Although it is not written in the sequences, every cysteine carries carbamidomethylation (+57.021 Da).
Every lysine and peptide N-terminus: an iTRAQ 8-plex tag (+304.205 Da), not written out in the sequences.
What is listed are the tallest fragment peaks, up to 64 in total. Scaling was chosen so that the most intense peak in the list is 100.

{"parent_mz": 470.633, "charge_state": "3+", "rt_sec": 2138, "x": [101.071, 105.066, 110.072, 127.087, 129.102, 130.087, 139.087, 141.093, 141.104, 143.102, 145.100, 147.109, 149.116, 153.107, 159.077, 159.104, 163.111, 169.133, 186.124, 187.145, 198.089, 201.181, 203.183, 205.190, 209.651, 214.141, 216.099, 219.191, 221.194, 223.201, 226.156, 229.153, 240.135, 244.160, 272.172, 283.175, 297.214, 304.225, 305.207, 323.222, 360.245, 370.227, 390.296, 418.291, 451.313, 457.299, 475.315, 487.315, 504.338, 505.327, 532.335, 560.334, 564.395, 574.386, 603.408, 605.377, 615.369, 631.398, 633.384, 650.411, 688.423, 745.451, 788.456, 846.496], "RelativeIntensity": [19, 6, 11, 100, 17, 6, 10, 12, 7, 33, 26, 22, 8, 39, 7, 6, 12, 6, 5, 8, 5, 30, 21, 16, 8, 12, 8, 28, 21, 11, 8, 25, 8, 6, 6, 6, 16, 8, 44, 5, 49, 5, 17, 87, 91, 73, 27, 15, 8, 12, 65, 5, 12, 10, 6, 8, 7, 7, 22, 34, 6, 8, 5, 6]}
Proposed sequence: LNVGGTIK, probability 0.99
Formula: C49[13C]14H112N16[15N]2O17; Theoretical neutral mass: 1408.8863 Da; Share of listed intensity explained: 29%; Bond coverage: 7 of 7; Source protein: Apolipoprotein B (APOB, A0A452EWI1); Order not shown by the fragments: none
Ions assigned: 226.16 is y1²⁺ | 305.21 is whole tag | 390.30 is a1 | 418.29 is b1 | 451.31 is y1 | 504.34 is a2 | 532.34 is b2 | 564.40 is y2 | 603.41 is a3 | 631.40 is b3 | 688.42 is b4 | 745.45 is b5 | 846.50 is b6

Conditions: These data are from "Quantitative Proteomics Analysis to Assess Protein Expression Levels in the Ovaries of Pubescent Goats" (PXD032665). Species of origin: Capra hircus. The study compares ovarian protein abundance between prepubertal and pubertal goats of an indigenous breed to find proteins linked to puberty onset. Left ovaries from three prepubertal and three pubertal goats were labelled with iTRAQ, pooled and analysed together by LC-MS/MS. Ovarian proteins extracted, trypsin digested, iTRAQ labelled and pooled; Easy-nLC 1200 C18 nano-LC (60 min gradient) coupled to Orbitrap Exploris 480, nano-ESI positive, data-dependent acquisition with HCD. Recorded for this sample: strain: Anhui white goat; material: ovary; itraq mix: prepubertal and pubertal ovaries. Protein digestion was performed with trypsin.